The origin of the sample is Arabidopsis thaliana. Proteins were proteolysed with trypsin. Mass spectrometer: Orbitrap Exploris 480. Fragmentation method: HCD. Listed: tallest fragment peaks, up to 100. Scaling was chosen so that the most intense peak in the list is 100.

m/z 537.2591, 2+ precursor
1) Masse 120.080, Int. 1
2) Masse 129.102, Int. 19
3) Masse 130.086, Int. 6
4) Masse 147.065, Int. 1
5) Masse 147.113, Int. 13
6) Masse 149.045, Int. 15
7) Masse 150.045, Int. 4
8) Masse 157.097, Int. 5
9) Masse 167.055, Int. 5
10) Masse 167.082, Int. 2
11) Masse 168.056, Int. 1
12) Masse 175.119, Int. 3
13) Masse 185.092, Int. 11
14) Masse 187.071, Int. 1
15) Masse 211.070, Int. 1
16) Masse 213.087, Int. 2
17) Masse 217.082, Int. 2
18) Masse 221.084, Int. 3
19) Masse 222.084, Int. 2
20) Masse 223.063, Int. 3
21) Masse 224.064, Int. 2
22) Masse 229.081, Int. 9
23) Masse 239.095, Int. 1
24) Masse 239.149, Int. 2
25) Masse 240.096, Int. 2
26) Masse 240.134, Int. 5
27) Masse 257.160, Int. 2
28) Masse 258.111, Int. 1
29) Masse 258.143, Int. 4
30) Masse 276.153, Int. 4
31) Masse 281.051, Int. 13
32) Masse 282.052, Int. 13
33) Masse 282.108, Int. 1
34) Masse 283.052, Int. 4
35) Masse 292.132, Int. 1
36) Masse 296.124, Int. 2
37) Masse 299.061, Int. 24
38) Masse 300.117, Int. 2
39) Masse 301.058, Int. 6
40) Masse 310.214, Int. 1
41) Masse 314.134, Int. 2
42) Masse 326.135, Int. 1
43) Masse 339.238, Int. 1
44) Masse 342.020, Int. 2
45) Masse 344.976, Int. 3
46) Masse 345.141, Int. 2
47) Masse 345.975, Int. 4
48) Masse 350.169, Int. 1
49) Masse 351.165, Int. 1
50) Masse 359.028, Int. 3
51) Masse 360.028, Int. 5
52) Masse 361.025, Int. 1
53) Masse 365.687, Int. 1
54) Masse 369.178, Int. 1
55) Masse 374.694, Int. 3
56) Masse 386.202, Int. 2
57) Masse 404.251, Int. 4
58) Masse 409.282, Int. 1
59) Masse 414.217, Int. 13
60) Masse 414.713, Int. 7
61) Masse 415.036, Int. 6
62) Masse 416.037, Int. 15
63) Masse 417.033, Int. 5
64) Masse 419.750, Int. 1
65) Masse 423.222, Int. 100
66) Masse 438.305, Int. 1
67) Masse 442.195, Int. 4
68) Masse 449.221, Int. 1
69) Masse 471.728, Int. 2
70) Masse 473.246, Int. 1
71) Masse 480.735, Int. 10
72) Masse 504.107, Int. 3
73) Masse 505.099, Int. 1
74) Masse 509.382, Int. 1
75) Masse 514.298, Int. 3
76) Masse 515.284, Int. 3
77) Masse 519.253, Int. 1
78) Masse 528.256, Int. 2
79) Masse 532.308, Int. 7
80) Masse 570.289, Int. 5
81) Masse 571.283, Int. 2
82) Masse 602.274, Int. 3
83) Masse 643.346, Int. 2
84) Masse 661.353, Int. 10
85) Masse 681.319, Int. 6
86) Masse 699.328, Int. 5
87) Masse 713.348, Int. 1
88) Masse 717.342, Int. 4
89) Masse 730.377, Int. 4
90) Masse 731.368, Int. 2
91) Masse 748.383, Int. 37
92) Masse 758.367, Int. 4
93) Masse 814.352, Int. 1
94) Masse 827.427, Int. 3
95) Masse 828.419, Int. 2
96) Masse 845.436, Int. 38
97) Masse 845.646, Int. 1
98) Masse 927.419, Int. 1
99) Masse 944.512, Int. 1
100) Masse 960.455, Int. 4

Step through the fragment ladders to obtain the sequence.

For the precursor at m/z 537.2591 in charge state 2+, the neutral mass is 1072.504 Da.

Here is the y series, read from the C-terminus and starting from water plus a proton (19.018):
y1 147.113: +128.095 = K
y2 276.153: +129.040 = E
y3 404.251: +128.098 = K
y4 532.308: +128.057 = Q
y5 661.353: +129.045 = E
y6 748.383: +87.030 = S
y7 845.436: +97.053 = P
y8 960.455: +115.019 = D
Final y -> MH+: 113.06 = A with the terminal +42.01

b-ion series, N-terminus onward, starting at 1.007 (a proton):
b2 229.081: +228.074 = a mass that would fit M + P, or N + N
b3 326.135: +97.054 = P

The matching sequence is [Acetyl]-ADPSEQKEK, which has a calculated mass of 1072.504 Da.

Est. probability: 0.99
Peaks accounted for: 147.113: y1 | 276.153: y2 | 404.251: y3 | 532.308: y4 | 661.353: y5 | 748.383: y6 | 374.694: y6(2+) | 845.436: y7 | 423.222: y7(2+) | 960.455: y8 | 480.735: y8(2+) | 229.081: b2 | 326.135: b3 | 129.102: y1-H2O | 130.086: y1-NH3 | 258.143: y2-H2O | 514.298: y4-H2O | 515.284: y4-NH3 | 643.346: y5-H2O | 730.377: y6-H2O | 365.687: y6-H2O(2+) | 827.427: y7-H2O | 414.217: y7-H2O(2+) | 414.713: y7-NH3(2+) | 471.728: y8-H2O(2+) | 211.070: b2-H2O | 528.256: precursor-H2O(2+) | 157.097: int(PS-CO) | 167.082: int(PS-H2O) | 185.092: int(PS) | 213.087: int(DP) | 217.082: int(SE) | 257.160: int(QK) | 282.108: int(DPS-H2O) | 296.124: int(PSE-H2O) | 300.117: int(DPS) | 314.134: int(PSE) | 345.141: int(SEQ) | 386.202: int(EQK) | 442.195: int(PSEQ) | 570.289: int(PSEQK) | 699.328: int(PSEQKE)